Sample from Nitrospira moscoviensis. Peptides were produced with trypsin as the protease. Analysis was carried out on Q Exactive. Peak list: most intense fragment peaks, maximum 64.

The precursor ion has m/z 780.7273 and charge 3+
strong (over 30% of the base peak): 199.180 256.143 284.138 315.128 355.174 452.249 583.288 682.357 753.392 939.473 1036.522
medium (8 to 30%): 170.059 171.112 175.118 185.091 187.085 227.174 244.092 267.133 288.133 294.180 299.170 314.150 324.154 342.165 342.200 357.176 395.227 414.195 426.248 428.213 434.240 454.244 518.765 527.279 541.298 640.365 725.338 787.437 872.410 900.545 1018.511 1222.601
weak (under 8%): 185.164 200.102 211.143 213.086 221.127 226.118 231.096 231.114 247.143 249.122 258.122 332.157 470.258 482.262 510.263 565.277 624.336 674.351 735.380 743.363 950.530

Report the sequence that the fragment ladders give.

Given a precursor m/z of 780.7273 and a charge of 3+, the neutral mass equals 2339.160 Da.

Starting from water plus a proton (19.018), the y series reads from the C-terminus:
y2 294.180: +275.162 = possibly F + K
y3 395.227: +101.047 = T
y4 452.249: +57.022 = G
y5 583.288: +131.039 = M
y6 682.357: +99.069 = V
y7 753.392: +71.035 = A
y8 939.473: +186.081 = W
y9 1036.522: +97.049 = P
y10 1222.601: +186.079 = W
Gap between the last y ion and the whole peptide (MH+): 1117.57 = a stretch that the mass alone does not identify

Stepping through the b ions from the N-terminus, beginning from a proton (1.007):
b2 227.174: +226.167 = possibly L/I + L/I
b3 342.200: +115.026 = D
b4 470.258: +128.058 = Q
b5 541.298: +71.040 = A
b6 640.365: +99.067 = V
b7 787.437: +147.072 = F

b 787.437 plus y 1222.601 differs from the neutral mass plus two protons by 331.14 = a stretch that the mass alone does not identify

That gives (226.167 Da)DQAVF(331.14 Da)WPWAVMGT(275.162 Da); these steps do not settle the rest.

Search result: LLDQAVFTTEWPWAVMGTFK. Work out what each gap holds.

226.167 = LL (calculated 226.168)
331.14 = TTE (calculated 331.138)
275.162 = FK (calculated 275.163)
The peptide's calculated mass is 2339.166 Da.

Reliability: 99%
Assigned peaks: internal-AV = 171.11, a2 = 199.18, internal-QA = 200.10, internal-TE-H2O = 213.09, internal-FT-CO = 221.13, b2 = 227.17, internal-TE = 231.10, internal-VM = 231.11, internal-DQ = 244.09, internal-VF = 247.14, internal-FT = 249.12, internal-WP-CO = 256.14, internal-WA = 258.12, internal-WP = 284.14, y2 = 294.18, internal-QAV = 299.17, internal-DQA = 315.13, b3 = 342.20, internal-PWA = 355.17, internal-LDQ = 357.18, y3 = 395.23, internal-DQAV = 414.20, internal-LDQA = 428.21, y4-H2O = 434.24, y4 = 452.25, internal-PWAV = 454.24, b4 = 470.26, y9^2 = 518.77, b5 = 541.30, y5-H2O = 565.28, y5 = 583.29, b6 = 640.37, y6 = 682.36, y7-H2O = 735.38, y7 = 753.39, b7 = 787.44, y8 = 939.47, y9-H2O = 1018.51, y9 = 1036.52, y10 = 1222.60